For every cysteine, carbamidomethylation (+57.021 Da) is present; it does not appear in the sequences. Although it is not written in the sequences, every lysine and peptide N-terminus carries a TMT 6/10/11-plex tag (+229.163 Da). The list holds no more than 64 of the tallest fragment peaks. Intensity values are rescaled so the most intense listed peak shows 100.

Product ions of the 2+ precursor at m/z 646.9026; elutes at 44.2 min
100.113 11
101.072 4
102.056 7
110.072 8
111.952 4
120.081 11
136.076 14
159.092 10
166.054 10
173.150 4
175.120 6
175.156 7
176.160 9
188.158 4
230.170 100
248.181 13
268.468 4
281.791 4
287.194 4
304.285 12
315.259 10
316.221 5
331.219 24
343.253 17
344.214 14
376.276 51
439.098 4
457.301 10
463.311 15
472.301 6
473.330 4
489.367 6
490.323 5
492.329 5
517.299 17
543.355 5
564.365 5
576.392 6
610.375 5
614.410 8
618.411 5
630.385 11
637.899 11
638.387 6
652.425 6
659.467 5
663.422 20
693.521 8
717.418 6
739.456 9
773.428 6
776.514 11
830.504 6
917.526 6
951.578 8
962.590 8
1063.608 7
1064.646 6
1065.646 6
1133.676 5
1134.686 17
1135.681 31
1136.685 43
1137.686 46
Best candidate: TWISLSK - 99%
Mods: only the fixed ones; Molecular formula: C55[13C]8H103N11[15N]2O15; Error: +0.1 ppm; Bonds covered: 6 of 6; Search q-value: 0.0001; Protein: Conserved oligomeric Golgi complex subunit 2 (Cog2, A6KJ08); Organism: Rattus norvegicus
Annotation:
- 376.28: y1
- 463.31: y2
- 576.39: y3
- 663.42: y4
- 776.51: y5
- 962.59: y6
- 331.22: b1
- 517.30: b2
- 630.39: b3
- 717.42: b4
- 830.50: b5
- 917.53: b6
- 637.90: parent-H2O²⁺
- 638.39: parent-NH3²⁺
- 159.09: W immonium
- 230.17: intact tag

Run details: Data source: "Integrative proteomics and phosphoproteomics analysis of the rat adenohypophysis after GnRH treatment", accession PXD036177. In terms of species, the sample is from Rattus norvegicus. The sample: material: adenohypophysis; multiplexed conditions: negative control and GnRH (gonadorelin) treated. Proteolysis was carried out with trypsin. Recorded with HCD fragmentation (instrument: Q Exactive HF).